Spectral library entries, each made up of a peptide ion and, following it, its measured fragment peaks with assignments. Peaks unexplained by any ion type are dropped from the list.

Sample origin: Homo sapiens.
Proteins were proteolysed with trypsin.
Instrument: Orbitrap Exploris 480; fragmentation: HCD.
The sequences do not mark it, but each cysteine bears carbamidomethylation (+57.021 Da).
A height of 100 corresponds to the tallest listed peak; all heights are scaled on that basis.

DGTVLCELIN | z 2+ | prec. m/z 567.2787
116.034 -> I=3 [y1-17];
133.061 -> I=100 [y1];
246.144 -> I=14 [y2];
256.092 -> I=12 [b3-18];
274.103 -> I=5 [b3];
355.163 -> I=8 [b4-18];
373.171 -> I=4 [b4];
403.165 -> I=26 [internal-LCE];
468.243 -> I=4 [b5-18];
486.251 -> I=7 [b5];
516.246 -> I=12 [internal-LCEL];
757.317 -> I=11 [b7-18];
775.329 -> I=11 [b7];
870.400 -> I=11 [b8-18];
888.415 -> I=6 [b8]
Conf.: 99%

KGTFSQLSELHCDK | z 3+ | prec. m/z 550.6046
110.071 -> I=2 [imm. H];
129.102 -> I=2 [y1-18];
130.085 -> I=1 [y1-17];
147.112 -> I=4 [y1];
217.081 -> I=2 [internal-SE];
262.140 -> I=1 [y2];
330.164 -> I=1 [internal-LSE];
336.658 -> I=1 [y5^2+];
392.174 -> I=1 [y6-18^2+];
422.167 -> I=9 [y3];
435.691 -> I=3 [y7-18^2+];
444.695 -> I=25 [y7^2+];
467.223 -> I=3 [internal-SELH];
492.232 -> I=1 [y8-18^2+];
501.237 -> I=12 [y8^2+];
541.216 -> I=1 [y4-18];
559.227 -> I=16 [y4];
672.309 -> I=13 [y5];
783.334 -> I=1 [y6-18];
801.351 -> I=11 [y6];
870.372 -> I=5 [y7-18];
888.383 -> I=100 [y7];
1001.461 -> I=3 [y8]
Conf.: 90%